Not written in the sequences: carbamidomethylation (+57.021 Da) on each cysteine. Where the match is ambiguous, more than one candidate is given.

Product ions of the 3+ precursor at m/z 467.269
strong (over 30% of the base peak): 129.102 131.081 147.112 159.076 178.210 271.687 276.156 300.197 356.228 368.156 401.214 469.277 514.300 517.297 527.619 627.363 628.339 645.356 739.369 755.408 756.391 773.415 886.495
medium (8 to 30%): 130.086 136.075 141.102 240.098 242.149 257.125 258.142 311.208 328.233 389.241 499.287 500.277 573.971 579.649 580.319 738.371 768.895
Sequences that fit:
1. SAK[GG]LIQQQLEK - 99%
Modified residues: a diglycine remnant of ubiquitin on K3 | Theoretical neutral mass: 1398.7831 Da | Source protein: Signal recognition particle receptor subunit beta (SRPRB, Q9Y5M8) | Position in protein: 189-199 | Species: Homo sapiens | Neutral mass: 1398.785 Da | Order not fixed by the main ion series: S1-A2
Interpreted peaks:
- 147.112: y1
- 276.156: y2
- 389.241: y3
- 517.297: y4
- 645.356: y5
- 773.415: y6
- 886.495: y7
- 159.076: b2
- 401.214: b3
- 514.300: b4
- 129.102: y1-H2O
- 130.086: y1-NH3
- 258.142: y2-H2O
- 499.287: y4-H2O
- 500.277: y4-NH3
- 628.339: y5-NH3
- 755.408: y6-H2O
- 756.391: y6-NH3
- 131.081: a2
- 242.149: IQ internal
- 257.125: QQ internal
- 328.233: K[GG]L-CO internal
- 356.228: K[GG]L internal

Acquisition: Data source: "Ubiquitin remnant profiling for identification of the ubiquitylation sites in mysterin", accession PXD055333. Material from Homo sapiens was analysed. The study maps ubiquitylation sites in the ubiquitin ligase mysterin by ubiquitin remnant (K-ε-GG) profiling. HEK293T cells transiently expressed FLAG-tagged wild-type mysterin or its RING finger, RZ finger, ATPase, or combined mutants, or an empty mock control, each in duplicate. The sample: strain: HEK293T; material: cells; genotype: mysterin ATPase mutant (K2426A/K2775A) overexpression; extract: K-ε-GG ubiquitin remnant peptide enrichment. The enzyme used for digestion was trypsin. Measured on Orbitrap Fusion Lumos (HCD).